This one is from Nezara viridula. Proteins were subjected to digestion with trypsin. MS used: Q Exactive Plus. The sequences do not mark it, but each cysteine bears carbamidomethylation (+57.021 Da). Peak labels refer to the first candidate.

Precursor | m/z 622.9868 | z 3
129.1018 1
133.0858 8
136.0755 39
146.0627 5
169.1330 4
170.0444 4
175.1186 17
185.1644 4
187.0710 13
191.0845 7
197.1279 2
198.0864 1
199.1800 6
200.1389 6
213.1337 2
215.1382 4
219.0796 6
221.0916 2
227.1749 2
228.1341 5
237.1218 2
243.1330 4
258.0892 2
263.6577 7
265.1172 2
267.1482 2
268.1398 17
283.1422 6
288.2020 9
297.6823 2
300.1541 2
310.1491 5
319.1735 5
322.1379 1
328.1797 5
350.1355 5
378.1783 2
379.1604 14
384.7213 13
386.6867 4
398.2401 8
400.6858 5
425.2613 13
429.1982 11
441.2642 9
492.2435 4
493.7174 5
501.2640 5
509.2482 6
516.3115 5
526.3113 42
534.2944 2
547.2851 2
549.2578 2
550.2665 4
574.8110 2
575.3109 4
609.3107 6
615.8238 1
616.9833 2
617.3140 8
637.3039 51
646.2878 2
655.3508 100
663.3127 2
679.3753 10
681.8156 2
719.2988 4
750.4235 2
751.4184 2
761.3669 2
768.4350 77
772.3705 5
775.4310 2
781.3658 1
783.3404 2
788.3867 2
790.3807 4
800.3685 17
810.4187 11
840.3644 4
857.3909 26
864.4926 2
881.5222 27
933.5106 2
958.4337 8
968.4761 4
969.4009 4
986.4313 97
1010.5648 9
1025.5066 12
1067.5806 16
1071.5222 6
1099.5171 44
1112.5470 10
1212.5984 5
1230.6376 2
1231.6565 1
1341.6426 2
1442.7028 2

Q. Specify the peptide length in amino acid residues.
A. 16 residues.

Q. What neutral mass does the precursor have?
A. The neutral mass is 1865.939 Da, from (m/z − 1.00728) × 3.

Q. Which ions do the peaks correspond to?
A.
imm Y 136.08
y1 175.12
internal GE 187.07
internal LI-CO 199.18
y3 2+ 213.13
internal EL-CO 215.14
internal YG 221.09
internal LI 227.17
internal EL 243.13
y4 2+ 263.66
b2 268.14
y2 288.20
internal GEL 300.15
b6-H2O 2+ 310.15
y5-H2O 2+ 319.17
y5 2+ 328.18
internal YGE 350.14
internal SQY 379.16
y6 2+ 384.72
b7 2+ 400.69
y3 425.26
b8 2+ 429.20
y7 2+ 441.26
b9 2+ 493.72
b5 509.25
y4 526.31
y9 2+ 534.29
b10 2+ 550.27
a6 609.31
y10 2+ 615.82
p-H2O 3+ 616.98
p-NH3 3+ 617.31
b6 637.30
y5 655.35
y6-H2O 750.42
y6-NH3 751.42
y6 768.44
a7 772.37
b14-H2O 2+ 781.37
b7-NH3 783.34
b14 2+ 790.38
b7 800.37
b8-NH3 840.36
b8 857.39
y7-NH3 864.49
y7 881.52
a9 958.43
b9-NH3 969.40
b9 986.43
y8 1010.56
y9 1067.58
a10 1071.52
b10 1099.52
b11 1212.60
y10 1230.64
b12 1341.64
b13 1442.70

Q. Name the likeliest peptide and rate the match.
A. (-17.03)-QRPGSQYGELIETHIR
Est. probability: 99%
Alternatives: nothing close

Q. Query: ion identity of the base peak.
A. m/z 655.3508 corresponds to y5, i.e. the last 5 residues (ETHIR), charge 1+.

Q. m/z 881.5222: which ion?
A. Identity of m/z 881.5222: y7 - the last 7 residues (LIETHIR), charge 1+.

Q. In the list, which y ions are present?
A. y1, y2, y3, y4, y5, y6, y7, y8, y9 and y10.

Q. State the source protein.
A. UMP-CMP kinase (NEZAVI_LOCUS14224, A0A9P0HRT0), residues 47 to 62.